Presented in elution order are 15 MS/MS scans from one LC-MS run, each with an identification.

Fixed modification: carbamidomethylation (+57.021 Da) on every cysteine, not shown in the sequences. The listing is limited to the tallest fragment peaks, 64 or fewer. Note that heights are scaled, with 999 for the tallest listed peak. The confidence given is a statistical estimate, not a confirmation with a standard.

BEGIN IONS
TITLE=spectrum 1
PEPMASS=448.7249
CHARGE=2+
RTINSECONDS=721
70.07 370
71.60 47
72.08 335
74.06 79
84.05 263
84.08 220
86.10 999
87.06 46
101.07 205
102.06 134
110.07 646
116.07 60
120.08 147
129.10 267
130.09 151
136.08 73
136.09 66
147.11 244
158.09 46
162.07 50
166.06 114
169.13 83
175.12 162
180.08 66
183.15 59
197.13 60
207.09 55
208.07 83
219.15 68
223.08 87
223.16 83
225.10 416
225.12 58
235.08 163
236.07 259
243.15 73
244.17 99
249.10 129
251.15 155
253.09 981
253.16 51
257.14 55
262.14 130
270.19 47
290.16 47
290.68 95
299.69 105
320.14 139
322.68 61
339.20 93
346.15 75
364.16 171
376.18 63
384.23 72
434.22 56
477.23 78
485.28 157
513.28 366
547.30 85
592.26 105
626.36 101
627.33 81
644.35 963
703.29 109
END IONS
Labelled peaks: 175.12 [y1] | 434.22 [y3] | 547.30 [y4] | 644.35 [y5] | 322.68 [y5++] | 253.09 [b2] | 158.09 [y1-NH3] | 627.33 [y5-NH3] | 235.08 [b2-H2O] | 225.10 [a2] | 339.20 [int(PLQ)] | 70.07 [imm. P] | 84.05 [imm. Q-NH3] | 86.10 [imm. L/I] | 101.07 [imm. Q] | 110.07 [imm. H]
Proposed sequence: DHPLQMR
Conf.: probable, 95%
Modifications: none | Precursor error: +2.0 ppm | Neutral mass: 895.435 Da

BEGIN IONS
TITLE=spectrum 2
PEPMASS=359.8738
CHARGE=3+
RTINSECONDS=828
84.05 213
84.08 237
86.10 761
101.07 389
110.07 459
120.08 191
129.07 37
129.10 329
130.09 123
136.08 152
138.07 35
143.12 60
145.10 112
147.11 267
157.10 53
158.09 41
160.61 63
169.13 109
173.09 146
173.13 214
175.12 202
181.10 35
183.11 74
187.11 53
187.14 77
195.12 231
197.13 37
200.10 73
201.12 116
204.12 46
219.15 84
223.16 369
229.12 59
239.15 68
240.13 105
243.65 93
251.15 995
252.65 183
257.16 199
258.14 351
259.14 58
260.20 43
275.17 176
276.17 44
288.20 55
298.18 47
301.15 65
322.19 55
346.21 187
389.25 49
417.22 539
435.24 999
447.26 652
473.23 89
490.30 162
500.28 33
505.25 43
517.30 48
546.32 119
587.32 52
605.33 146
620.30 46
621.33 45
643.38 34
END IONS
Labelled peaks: 147.11 [y1] | 546.32 [y5] | 643.38 [y6] | 322.19 [y6++] | 251.15 [b2] | 435.24 [b4] | 129.10 [y1-H2O] | 130.09 [y1-NH3] | 201.12 [y4-NH3++] | 417.22 [b4-H2O] | 223.16 [a2] | 298.18 [int(LPS)] | 84.05 [imm. Q-NH3] | 84.08 [imm. K-NH3] | 86.10 [imm. L/I] | 101.07 [imm. Q] | 110.07 [imm. H]
Proposed sequence: HLPSPQLGTK
Conf.: probable, 90%
Modifications: none | Precursor error: +1.6 ppm | Neutral mass: 1076.600 Da

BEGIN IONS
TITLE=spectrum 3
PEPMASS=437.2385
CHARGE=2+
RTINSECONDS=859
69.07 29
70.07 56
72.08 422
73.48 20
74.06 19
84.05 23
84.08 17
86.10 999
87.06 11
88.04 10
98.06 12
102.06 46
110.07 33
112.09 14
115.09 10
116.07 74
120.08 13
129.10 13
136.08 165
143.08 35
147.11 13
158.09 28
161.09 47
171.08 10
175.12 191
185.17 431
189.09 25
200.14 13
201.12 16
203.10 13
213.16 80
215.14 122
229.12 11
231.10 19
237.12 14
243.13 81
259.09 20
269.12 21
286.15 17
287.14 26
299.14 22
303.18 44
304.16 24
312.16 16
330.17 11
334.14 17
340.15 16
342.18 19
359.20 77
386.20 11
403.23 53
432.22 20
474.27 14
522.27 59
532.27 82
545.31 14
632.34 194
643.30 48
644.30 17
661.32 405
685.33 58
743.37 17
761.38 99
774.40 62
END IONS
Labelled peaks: 175.12 [y1] | 304.16 [y2] | 403.23 [y3] | 532.27 [y4] | 661.32 [y5] | 774.40 [y6] | 213.16 [b2] | 158.09 [y1-NH3] | 286.15 [y2-H2O] | 287.14 [y2-NH3] | 386.20 [y3-NH3] | 643.30 [y5-H2O] | 185.17 [a2] | 201.12 [int(EV-CO)] | 229.12 [int(EV)] | 231.10 [int(EE-CO)] | 259.09 [int(EE)] | 72.08 [imm. V] | 84.05 [imm. E-H2O] | 86.10 [imm. L/I] | 102.06 [imm. E] | 112.09 [imm. R-NH3]
Proposed sequence: VIEEVER
Conf.: confident, 99%
Modifications: none | Precursor error: +2.4 ppm | Neutral mass: 872.462 Da
Probable second peptide in the scan: IESLEQR, charge 2, m/z 437.74; its peaks: 243.13 [b2] | 303.18 [y2] | 330.17 [b3] | 432.22 [y3] | 545.31 [y4] | 632.34 [y5] | 761.38 [y6]

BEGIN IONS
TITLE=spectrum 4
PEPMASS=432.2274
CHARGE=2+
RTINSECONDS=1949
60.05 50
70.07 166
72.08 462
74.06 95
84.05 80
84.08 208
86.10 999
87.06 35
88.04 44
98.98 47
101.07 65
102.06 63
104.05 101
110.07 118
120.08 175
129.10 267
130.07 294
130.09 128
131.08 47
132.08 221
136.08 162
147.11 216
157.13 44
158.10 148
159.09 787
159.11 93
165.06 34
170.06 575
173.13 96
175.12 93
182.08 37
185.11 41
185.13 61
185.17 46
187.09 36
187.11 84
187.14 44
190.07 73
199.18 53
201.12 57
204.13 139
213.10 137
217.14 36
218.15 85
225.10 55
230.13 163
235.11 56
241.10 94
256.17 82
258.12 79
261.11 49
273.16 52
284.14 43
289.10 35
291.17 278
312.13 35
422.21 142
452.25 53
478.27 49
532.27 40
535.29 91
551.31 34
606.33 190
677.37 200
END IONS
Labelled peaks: 147.11 [y1] | 204.13 [y2] | 291.17 [y3] | 422.21 [y4] | 535.29 [y5] | 606.33 [y6] | 677.37 [y7] | 258.12 [b2] | 129.10 [y1-H2O] | 130.09 [y1-NH3] | 187.11 [y2-NH3] | 273.16 [y3-H2O] | 230.13 [a2] | 157.13 [int(AL-CO)] | 185.13 [int(AL)] | 256.17 [int(AAL)] | 60.05 [imm. S] | 84.08 [imm. K-NH3] | 86.10 [imm. L/I] | 104.05 [imm. M] | 159.09 [imm. W]
Proposed sequence: WAALMSGK
Conf.: confident, 99%
Modifications: none | Precursor error: +3.6 ppm | Neutral mass: 862.440 Da

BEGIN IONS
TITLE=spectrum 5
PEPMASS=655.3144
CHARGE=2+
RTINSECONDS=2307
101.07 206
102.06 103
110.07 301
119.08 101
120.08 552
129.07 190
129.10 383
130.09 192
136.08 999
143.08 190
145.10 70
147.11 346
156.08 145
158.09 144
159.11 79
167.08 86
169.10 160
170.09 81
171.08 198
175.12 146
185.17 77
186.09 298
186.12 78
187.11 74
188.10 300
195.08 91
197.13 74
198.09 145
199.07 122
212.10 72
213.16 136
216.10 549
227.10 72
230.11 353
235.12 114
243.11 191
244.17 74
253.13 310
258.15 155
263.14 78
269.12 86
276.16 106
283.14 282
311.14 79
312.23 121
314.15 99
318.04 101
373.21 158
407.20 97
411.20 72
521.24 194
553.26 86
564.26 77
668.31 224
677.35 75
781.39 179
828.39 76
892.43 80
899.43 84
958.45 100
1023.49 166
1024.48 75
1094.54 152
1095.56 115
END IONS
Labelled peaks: 147.11 [y1] | 276.16 [y2] | 407.20 [y3] | 521.24 [y4] | 668.31 [y5] | 781.39 [y6] | 1023.49 [y8] | 1094.54 [y9] | 216.10 [b2] | 129.10 [y1-H2O] | 130.09 [y1-NH3] | 258.15 [y2-H2O] | 892.43 [y7-NH3] | 198.09 [b2-H2O] | 199.07 [b2-NH3] | 269.12 [b3-H2O] | 188.10 [a2] | 314.15 [int(ANQ)] | 101.07 [imm. Q] | 102.06 [imm. E] | 120.08 [imm. F]
Proposed sequence: NTANQLFNMEK
Conf.: confident, 99%
Modifications: none | Precursor error: +0.8 ppm | Neutral mass: 1308.614 Da

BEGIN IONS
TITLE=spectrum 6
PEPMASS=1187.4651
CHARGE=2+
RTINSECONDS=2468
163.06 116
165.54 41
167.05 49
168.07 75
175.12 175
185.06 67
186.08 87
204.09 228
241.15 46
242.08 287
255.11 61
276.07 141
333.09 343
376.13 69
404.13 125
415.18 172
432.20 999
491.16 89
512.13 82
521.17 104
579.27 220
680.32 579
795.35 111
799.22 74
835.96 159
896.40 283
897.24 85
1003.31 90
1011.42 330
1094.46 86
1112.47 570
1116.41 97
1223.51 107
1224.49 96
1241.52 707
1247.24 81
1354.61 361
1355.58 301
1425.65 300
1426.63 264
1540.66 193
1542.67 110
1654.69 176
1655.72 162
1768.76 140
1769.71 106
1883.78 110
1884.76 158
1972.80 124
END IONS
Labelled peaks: 175.12 [y1] | 432.20 [y3] | 579.27 [y4] | 680.32 [y5] | 795.35 [y6] | 896.40 [y7] | 1011.42 [y8] | 1112.47 [y9] | 1241.52 [y10] | 1354.61 [y11] | 1425.65 [y12] | 1540.66 [y13] | 1654.69 [y14] | 1768.76 [y15] | 1883.78 [y16] | 276.07 [b2] | 333.09 [b3] | 404.13 [b4] | 491.16 [b5] | 415.18 [y3-NH3] | 1094.46 [y9-H2O] | 1223.51 [y10-H2O] | 1224.49 [y10-NH3] | 1003.31 [b10-NH3] | 376.13 [a4] | 1884.76 [y16 M+1]
Proposed sequence: DCGASDNNDALETDTDTFPCR
Conf.: confident, 99%
Modifications: only the fixed ones | Precursor error: +1.5 ppm | Neutral mass: 2372.916 Da

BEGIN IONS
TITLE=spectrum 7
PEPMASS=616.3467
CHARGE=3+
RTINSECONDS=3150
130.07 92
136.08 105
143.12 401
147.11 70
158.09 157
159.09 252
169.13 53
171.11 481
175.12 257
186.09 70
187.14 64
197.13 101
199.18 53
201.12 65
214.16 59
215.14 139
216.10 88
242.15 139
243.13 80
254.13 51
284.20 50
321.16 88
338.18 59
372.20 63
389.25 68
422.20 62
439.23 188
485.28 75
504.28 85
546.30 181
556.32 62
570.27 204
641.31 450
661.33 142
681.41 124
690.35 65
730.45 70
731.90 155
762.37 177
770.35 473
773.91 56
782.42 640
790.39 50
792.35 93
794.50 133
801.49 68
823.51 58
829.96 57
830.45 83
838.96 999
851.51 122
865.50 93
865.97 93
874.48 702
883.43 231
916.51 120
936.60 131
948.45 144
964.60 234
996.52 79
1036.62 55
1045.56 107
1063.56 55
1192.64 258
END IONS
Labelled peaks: 175.12 [y1] | 338.18 [y2] | 439.23 [y3] | 570.27 [y4] | 641.31 [y5] | 321.16 [y5++] | 770.35 [y6] | 883.43 [y7] | 996.52 [y8] | 1192.64 [y10] | 731.90 [y12++] | 782.42 [y13++] | 838.96 [y14++] | 874.48 [y15++] | 171.11 [b2] | 284.20 [b3] | 851.51 [b8] | 964.60 [b9] | 158.09 [y1-NH3] | 422.20 [y3-NH3] | 773.91 [y13-NH3++] | 829.96 [y14-H2O++] | 830.45 [y14-NH3++] | 865.97 [y15-NH3++] | 143.12 [a2] | 823.51 [a8] | 936.60 [a9] | 169.13 [int(PV-CO)] | 187.14 [int(LT-CO)] | 197.13 [int(PV)] | 215.14 [int(LT)] | 216.10 [int(TN)] | 243.13 [int(IE)] | 372.20 [int(TNR)] | 485.28 [int(LTNR)] | 136.08 [imm. Y]
Proposed sequence: VALTNRPVLIEAMTYR
Conf.: confident, 99%
Modifications: none | Precursor error: +2.6 ppm | Neutral mass: 1846.018 Da
Probable second peptide in the scan: NAEDALLDITR, charge 2, m/z 615.82; its peaks: 186.09 [b2] | 389.25 [y3] | 504.28 [y4] | 730.45 [y6] | 916.51 [y8] | 1045.56 [y9]

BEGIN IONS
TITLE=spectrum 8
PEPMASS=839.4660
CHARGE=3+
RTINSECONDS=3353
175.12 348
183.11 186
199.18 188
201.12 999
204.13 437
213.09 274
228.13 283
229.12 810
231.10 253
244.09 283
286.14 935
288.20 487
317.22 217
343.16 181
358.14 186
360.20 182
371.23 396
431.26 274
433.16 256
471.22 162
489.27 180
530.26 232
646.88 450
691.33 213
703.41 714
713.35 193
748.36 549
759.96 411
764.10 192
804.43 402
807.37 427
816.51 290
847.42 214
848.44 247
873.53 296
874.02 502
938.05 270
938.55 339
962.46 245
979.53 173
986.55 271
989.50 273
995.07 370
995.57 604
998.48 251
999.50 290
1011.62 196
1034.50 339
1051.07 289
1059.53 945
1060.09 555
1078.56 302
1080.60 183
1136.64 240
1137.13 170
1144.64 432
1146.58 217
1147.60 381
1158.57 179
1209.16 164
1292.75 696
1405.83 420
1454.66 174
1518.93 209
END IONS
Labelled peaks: 204.13 [y2] | 317.22 [y3] | 431.26 [y4] | 1011.62 [y9] | 1292.75 [y12] | 646.88 [y12++] | 1405.83 [y13] | 703.41 [y13++] | 1518.93 [y14] | 759.96 [y14++] | 816.51 [y15++] | 873.53 [y16++] | 938.05 [y17++] | 995.07 [y18++] | 1144.64 [y21++] | 1209.16 [y22++] | 229.12 [b2] | 286.14 [b3] | 998.48 [b9] | 986.55 [y18-NH3++] | 1051.07 [y19-NH3++] | 201.12 [a2] | 228.13 [int(NL)] | 244.09 [int(EN)] | 358.14 [int(NEN)] | 371.23 [int(LIGS)] | 471.22 [int(NENL)] | 938.55 [y17++ M+1] | 995.57 [y18++ M+1] | 999.50 [b9 M+1]
Proposed sequence: VEGLENENLLIGSHLRPTINIGK
Conf.: confident, 99%
Modifications: none | Precursor error: +0.1 ppm | Neutral mass: 2515.376 Da

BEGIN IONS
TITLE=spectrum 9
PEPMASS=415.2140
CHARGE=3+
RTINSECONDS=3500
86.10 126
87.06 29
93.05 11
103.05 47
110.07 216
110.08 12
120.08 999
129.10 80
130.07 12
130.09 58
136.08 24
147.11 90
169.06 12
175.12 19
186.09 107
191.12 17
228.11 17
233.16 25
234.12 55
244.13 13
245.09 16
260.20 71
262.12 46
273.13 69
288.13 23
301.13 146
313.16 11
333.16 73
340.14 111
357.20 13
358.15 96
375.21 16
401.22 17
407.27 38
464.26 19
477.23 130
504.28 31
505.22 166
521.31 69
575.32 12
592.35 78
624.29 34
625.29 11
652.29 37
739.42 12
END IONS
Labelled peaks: 147.11 [y1] | 260.20 [y2] | 407.27 [y3] | 521.31 [y4] | 592.35 [y5] | 739.42 [y6] | 301.13 [b2] | 358.15 [b3] | 505.22 [b4] | 652.29 [b5] | 129.10 [y1-H2O] | 130.09 [y1-NH3] | 504.28 [y4-NH3] | 575.32 [y5-NH3] | 340.14 [b3-H2O] | 273.13 [a2] | 477.23 [a4] | 624.29 [a5] | 186.09 [int(AN)] | 234.12 [int(NF-CO)] | 262.12 [int(NF)] | 333.16 [int(FAN)] | 375.21 [int(NFL)] | 86.10 [imm. L/I] | 87.06 [imm. N] | 110.07 [imm. H] | 120.08 [imm. F] | 136.08 [imm. Y]
Proposed sequence: HYGFFANFLK
Conf.: confident, 99%
Modifications: none | Precursor error: +1.3 ppm | Neutral mass: 1242.620 Da

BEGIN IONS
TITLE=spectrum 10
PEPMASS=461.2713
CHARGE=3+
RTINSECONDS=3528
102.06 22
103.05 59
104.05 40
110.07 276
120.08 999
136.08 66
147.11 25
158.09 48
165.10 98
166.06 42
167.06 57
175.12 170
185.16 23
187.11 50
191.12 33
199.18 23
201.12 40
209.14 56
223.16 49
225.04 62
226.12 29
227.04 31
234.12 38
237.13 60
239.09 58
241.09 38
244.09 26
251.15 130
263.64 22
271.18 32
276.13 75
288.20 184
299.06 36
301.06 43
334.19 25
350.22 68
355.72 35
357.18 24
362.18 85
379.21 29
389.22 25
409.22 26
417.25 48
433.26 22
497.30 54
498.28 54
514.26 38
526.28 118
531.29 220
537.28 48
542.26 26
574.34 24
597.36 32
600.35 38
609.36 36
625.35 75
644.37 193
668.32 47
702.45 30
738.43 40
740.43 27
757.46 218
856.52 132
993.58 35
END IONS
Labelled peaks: 175.12 [y1] | 288.20 [y2] | 417.25 [y3] | 531.29 [y4] | 644.37 [y5] | 757.46 [y6] | 856.52 [y7] | 993.58 [y8] | 497.30 [y8++] | 276.13 [b2] | 389.22 [b3] | 526.28 [b4] | 263.64 [b4++] | 625.35 [b5] | 738.43 [b6] | 158.09 [y1-NH3] | 271.18 [y2-NH3] | 514.26 [y4-NH3] | 740.43 [y6-NH3] | 609.36 [y10-NH3++] | 498.28 [a4] | 597.36 [a5] | 209.14 [int(HV-CO)] | 223.16 [int(LH-CO)] | 237.13 [int(HV)] | 244.09 [int(NE)] | 251.15 [int(LH)] | 350.22 [int(LHV)] | 357.18 [int(LNE)] | 379.21 [int(QLH)] | 102.06 [imm. E] | 110.07 [imm. H] | 120.08 [imm. F]
Proposed sequence: FQLHVLLNELR
Conf.: confident, 99%
Modifications: none | Precursor error: +3.1 ppm | Neutral mass: 1380.792 Da

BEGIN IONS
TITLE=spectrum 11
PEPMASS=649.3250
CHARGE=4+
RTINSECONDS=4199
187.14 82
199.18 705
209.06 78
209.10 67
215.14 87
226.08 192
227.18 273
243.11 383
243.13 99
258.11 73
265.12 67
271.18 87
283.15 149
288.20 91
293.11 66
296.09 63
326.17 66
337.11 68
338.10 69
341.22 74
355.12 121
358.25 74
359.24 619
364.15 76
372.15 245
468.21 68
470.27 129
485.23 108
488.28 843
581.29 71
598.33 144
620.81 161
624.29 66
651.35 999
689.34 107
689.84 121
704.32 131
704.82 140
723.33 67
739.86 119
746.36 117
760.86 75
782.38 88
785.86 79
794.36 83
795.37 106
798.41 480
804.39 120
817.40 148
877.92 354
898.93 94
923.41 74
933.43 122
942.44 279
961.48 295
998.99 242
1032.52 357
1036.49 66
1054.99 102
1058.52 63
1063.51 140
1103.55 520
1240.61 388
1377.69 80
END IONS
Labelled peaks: 288.20 [y2] | 359.24 [y3] | 488.28 [y4] | 651.35 [y5] | 326.17 [y5++] | 798.41 [y6] | 961.48 [y7] | 1032.52 [y8] | 1103.55 [y9] | 1240.61 [y10] | 620.81 [y10++] | 689.34 [y11++] | 739.86 [y12++] | 877.92 [y14++] | 942.44 [y15++] | 998.99 [y16++] | 1063.51 [y17++] | 227.18 [b2] | 341.22 [b3] | 817.40 [b14++] | 898.93 [b15++] | 271.18 [y2-NH3] | 470.27 [y4-H2O] | 933.43 [y15-H2O++] | 1054.99 [y17-NH3++] | 581.29 [b5-NH3] | 199.18 [a2] | 209.10 [int(HA)] | 215.14 [int(EL-CO)] | 243.11 [int(NQ)] | 243.13 [int(EL)] | 258.11 [int(QE)] | 265.12 [int(YE-CO)] | 293.11 [int(YE)] | 364.15 [int(YEA)] | 372.15 [int(NQE)] | 485.23 [int(LNQE)] | 689.84 [y11++ M+1]
Proposed sequence: LLNQELEFETHHAAYFYEAIR
Conf.: confident, 99%
Modifications: none | Precursor error: +4.1 ppm | Neutral mass: 2593.271 Da

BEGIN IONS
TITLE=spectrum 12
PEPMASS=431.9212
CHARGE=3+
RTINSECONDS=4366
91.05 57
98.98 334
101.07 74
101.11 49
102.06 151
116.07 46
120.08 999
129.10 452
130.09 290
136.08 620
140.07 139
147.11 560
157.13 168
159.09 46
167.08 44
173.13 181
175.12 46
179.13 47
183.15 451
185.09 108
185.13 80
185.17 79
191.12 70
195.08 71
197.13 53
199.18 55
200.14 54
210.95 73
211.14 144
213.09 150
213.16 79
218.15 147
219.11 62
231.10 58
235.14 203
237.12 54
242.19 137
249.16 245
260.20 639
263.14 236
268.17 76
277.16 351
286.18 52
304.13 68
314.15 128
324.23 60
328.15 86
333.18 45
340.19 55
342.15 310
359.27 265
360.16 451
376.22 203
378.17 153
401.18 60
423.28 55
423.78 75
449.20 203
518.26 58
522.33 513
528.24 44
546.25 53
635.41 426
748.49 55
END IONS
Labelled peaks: 147.11 [y1] | 260.20 [y2] | 359.27 [y3] | 522.33 [y4] | 635.41 [y5] | 748.49 [y6] | 423.28 [y7++] | 231.10 [b2] | 378.17 [b3] | 449.20 [b4] | 546.25 [b5] | 129.10 [y1-H2O] | 130.09 [y1-NH3] | 242.19 [y2-H2O] | 213.09 [b2-H2O] | 360.16 [b3-H2O] | 528.24 [b5-H2O] | 102.06 [a1] | 518.26 [a5] | 183.15 [int(PI-CO)] | 185.17 [int(VL-CO)] | 191.12 [int(FA-CO)] | 211.14 [int(PI)] | 213.16 [int(VL)] | 219.11 [int(FA)] | 235.14 [int(YV-CO)] | 249.16 [int(LY-CO)] | 263.14 [int(YV)] | 277.16 [int(LY)] | 324.23 [int(PIL)] | 376.22 [int(LYV)] | 101.11 [imm. K] | 120.08 [imm. F] | 136.08 [imm. Y]
Proposed sequence: ETFAPILYVLK
Conf.: confident, 99%
Modifications: none | Precursor error: +2.9 ppm | Neutral mass: 1292.742 Da

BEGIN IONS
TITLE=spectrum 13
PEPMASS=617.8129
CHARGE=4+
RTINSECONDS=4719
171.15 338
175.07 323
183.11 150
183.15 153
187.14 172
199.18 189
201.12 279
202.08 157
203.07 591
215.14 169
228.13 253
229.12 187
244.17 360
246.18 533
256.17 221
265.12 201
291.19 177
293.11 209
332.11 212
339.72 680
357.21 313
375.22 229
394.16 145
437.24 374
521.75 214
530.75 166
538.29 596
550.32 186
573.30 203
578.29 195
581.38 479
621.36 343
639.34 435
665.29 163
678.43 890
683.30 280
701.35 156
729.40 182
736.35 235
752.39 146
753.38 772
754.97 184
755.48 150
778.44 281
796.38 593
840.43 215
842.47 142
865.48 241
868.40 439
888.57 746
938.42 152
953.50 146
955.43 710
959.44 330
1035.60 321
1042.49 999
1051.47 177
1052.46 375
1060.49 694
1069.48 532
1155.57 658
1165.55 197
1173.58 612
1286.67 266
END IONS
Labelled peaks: 246.18 [y2] | 375.22 [y3] | 538.29 [y4] | 639.34 [y5] | 753.38 [y6] | 868.40 [y7] | 955.43 [y8] | 1069.48 [y9] | 203.07 [b2] | 332.11 [b3] | 683.30 [b6] | 796.38 [b7] | 959.44 [b8] | 1060.49 [b9] | 530.75 [b9++] | 1173.58 [b10] | 1286.67 [b11] | 357.21 [y3-H2O] | 736.35 [y6-NH3] | 1051.47 [y9-H2O] | 1052.46 [y9-NH3] | 665.29 [b6-H2O] | 1042.49 [b9-H2O] | 521.75 [b9-H2O++] | 1155.57 [b10-H2O] | 578.29 [b10-H2O++] | 175.07 [a2] | 187.14 [int(LT-CO)] | 201.12 [int(EV-CO)] | 202.08 [int(NS)] | 215.14 [int(LT)] | 228.13 [int(LN)] | 229.12 [int(EV)] | 265.12 [int(YT)] | 293.11 [int(YE)] | 394.16 [int(TYE)]
Proposed sequence: SDELTHLYTLILNSDNTYEVK
Conf.: confident, 99%
Modifications: none | Precursor error: +4.3 ppm | Neutral mass: 2467.222 Da

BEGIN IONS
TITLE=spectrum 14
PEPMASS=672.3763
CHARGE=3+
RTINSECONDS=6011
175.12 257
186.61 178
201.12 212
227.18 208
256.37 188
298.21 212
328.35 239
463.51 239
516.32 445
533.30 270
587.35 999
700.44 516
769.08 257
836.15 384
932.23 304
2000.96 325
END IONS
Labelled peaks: 175.12 [y1] | 516.32 [y4] | 587.35 [y5] | 700.44 [y6] | 227.18 [b2] | 298.21 [b3]
Proposed sequence: ILALLESTDMDLLAEVLR
Conf.: probable, 90%
Modifications: none | Precursor error: +2.5 ppm | Neutral mass: 2014.107 Da

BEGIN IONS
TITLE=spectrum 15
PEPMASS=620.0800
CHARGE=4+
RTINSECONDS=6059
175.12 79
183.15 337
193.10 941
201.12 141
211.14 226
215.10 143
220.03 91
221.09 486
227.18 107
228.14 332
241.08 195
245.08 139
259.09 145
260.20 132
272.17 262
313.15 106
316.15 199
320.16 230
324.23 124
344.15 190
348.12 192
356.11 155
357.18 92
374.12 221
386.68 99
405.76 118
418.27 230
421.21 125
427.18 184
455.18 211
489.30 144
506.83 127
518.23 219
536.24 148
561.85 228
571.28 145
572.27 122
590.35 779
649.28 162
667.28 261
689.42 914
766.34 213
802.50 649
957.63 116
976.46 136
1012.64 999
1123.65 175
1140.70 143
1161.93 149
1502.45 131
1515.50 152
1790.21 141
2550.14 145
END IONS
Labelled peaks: 260.20 [y2] | 418.27 [y4] | 489.30 [y5] | 590.35 [y6] | 689.42 [y7] | 802.50 [y8] | 1012.64 [y10] | 1140.70 [y11] | 221.09 [b2] | 320.16 [b3] | 421.21 [b4] | 536.24 [b5] | 667.28 [b6] | 766.34 [b7] | 201.12 [y4-NH3++] | 561.85 [y11-H2O++] | 518.23 [b5-H2O] | 649.28 [b6-H2O] | 193.10 [a2] | 183.15 [int(PL-CO)] | 211.14 [int(PL)] | 215.10 [int(DV)] | 227.18 [int(LL)] | 228.14 [int(VQ)] | 241.08 [int(EE-H2O)] | 245.08 [int(ED)] | 259.09 [int(EE)] | 316.15 [int(VTD)] | 324.23 [int(PLL)] | 344.15 [int(EDV)] | 348.12 [int(TDM)] | 356.11 [int(EED-H2O)] | 374.12 [int(EED)]
Proposed sequence: GYVTDMVEEDVVQPLLVTASAIK
Conf.: confident, 99%
Modifications: none | Precursor error: +5.6 ppm | Neutral mass: 2476.291 Da

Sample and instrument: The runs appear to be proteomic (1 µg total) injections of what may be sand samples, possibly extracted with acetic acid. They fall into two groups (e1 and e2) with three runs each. Peptides were produced with trypsin as the protease. Tandem mass spectra were obtained by HCD.